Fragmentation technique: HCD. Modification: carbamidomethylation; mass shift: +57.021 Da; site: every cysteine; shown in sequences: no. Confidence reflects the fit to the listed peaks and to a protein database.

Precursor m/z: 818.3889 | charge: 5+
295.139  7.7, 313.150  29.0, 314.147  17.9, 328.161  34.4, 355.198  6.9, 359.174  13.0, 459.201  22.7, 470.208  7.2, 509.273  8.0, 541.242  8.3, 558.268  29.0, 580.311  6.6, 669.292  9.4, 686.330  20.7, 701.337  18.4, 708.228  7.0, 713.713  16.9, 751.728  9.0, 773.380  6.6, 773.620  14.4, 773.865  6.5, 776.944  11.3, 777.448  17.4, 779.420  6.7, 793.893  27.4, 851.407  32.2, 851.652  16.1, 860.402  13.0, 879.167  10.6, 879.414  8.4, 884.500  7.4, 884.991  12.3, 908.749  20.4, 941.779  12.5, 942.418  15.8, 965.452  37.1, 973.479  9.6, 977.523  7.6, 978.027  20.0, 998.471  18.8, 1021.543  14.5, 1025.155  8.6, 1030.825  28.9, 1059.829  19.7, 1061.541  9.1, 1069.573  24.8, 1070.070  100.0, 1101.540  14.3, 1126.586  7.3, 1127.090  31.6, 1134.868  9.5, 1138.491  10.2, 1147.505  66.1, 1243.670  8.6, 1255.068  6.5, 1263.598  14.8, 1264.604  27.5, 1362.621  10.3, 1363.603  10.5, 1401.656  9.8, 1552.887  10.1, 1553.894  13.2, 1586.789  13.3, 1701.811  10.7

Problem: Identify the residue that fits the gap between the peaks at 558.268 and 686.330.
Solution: The peaks are 128.062 apart, matching glutamine (Q) with residue mass 128.059.

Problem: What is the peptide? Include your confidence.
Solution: AQQMVQPQSPVAVSQSKPGCYDN(deam)GKHYQINQQWER (99%)

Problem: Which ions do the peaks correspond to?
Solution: 1147.505 -> y18++, 965.452 -> y24+++, 328.161 -> b3, 851.407 -> y13++, 558.268 -> b5, 313.150 -> PQS internal, 1030.825 -> y26+++, 1264.604 -> y9, 793.893 -> y12++, 459.201 -> b4, 686.330 -> b6, 908.749 -> y22+++, 1059.829 -> y27+++, 998.471 -> b9, 701.337 -> y10++, 1101.540 -> y8, 1586.789 -> y12, 860.402 -> y6, 359.174 -> QMV internal, 941.779 -> y23+++, 1701.811 -> y13, 1362.621 -> y22++, 1138.491 -> y18-H2O++, 1401.656 -> y10, 973.479 -> y7, 1134.868 -> y29+++, 541.242 -> b5-NH3, 509.273 -> PQSPV internal, 295.139 -> PQS-H2O internal, 708.228 -> PGCYDN(deam) internal, 355.198 -> SPVA internal, 580.311 -> PQSPVA internal, 1255.068 -> y20++

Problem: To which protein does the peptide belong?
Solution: Fibronectin (FN1, P02751), residues 33 to 67.